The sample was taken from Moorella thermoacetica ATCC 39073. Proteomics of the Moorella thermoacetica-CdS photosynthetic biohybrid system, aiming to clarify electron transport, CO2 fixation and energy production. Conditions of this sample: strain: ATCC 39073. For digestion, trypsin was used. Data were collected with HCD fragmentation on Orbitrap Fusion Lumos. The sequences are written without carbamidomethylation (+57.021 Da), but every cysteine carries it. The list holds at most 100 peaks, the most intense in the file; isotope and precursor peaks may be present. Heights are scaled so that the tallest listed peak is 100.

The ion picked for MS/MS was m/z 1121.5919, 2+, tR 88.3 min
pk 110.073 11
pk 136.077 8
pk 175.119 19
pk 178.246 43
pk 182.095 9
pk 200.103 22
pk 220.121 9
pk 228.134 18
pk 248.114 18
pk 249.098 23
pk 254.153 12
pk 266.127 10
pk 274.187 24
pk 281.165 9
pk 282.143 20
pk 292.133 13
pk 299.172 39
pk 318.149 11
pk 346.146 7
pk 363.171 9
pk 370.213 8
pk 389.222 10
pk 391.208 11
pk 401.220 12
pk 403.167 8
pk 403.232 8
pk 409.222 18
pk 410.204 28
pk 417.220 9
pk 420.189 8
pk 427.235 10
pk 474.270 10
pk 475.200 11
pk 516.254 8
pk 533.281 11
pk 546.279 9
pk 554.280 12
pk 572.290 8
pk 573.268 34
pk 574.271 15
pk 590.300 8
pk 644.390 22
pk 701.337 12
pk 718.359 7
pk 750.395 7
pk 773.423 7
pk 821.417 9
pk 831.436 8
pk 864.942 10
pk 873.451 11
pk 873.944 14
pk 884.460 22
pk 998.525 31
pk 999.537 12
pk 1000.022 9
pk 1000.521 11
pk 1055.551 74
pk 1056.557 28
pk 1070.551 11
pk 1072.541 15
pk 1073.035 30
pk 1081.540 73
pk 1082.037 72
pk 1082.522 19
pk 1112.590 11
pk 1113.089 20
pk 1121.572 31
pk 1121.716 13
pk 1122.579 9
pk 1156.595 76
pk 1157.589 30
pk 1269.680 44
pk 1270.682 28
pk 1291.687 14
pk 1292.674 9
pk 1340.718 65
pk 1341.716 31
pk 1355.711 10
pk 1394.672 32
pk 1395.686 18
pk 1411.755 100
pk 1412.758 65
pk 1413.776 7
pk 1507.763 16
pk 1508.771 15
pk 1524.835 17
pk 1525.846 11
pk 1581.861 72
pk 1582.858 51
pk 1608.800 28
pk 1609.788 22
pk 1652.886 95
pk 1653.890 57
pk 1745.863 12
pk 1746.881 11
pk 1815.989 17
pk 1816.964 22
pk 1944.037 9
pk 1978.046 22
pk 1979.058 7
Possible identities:
  QAVQYAGIAALTGPQEGLAEVR, 0.99
Mods: none; Mass error: -2.7 ppm; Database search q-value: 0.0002; Protein match: LL-diaminopimelate aminotransferase (dapL, Q2RK33); Residues: 273-294; Cleavage: one end was not made by the enzyme; Residues the ladder does not order: Q1-A2, P14-Q15, E16-L18
Peak assignments: 175.119 (y1+ +R) | 274.187 (y2+ +V) | 403.232 (y3+ +E) | 474.270 (y4+ +A) | 773.423 (y7+ +EGL) | 998.525 (y9+ +PQ) | 1055.551 (y10+ +G) | 1156.595 (y11+ +T) | 1269.680 (y12+ +L) | 1340.718 (y13+ +A) | 1411.755 (y14+ +A) | 1524.835 (y15+ +I) | 1581.861 (y16+ +G) | 1652.886 (y17+ +A) | 1815.989 (y18+ +Y) | 1944.037 (y19+ +Q) | 200.103 (b2+ +QA) | 299.172 (b3+ +V) | 427.235 (b4+ +Q) | 590.300 (b5+ +Y) | 718.359 (b7+ +AG) | 831.436 (b8+ +I) | 182.095 (b2-H2O+) | 281.165 (b3-H2O+) | 282.143 (b3-NH3+) | 409.222 (b4-H2O+) | 410.204 (b4-NH3+) | 572.290 (b5-H2O+) | 573.268 (b5-NH3+) | 701.337 (b7-NH3+) | 884.460 (b9-H2O+) | 1112.590 (parent-H2O++) | 1113.089 (parent-NH3++) | 228.134 (VQ internal) | 420.189 (QYAG internal) | 136.077 (imm(Y)) | 574.271 (b5-NH3+ iso1) | 1056.557 (y10+ iso1) | 1157.589 (y11+ iso1) | 1270.682 (y12+ iso1) | 1341.716 (y13+ iso1) | 1412.758 (y14+ iso1) | 1525.846 (y15+ iso1) | 1582.858 (y16+ iso1) | 1653.890 (y17+ iso1)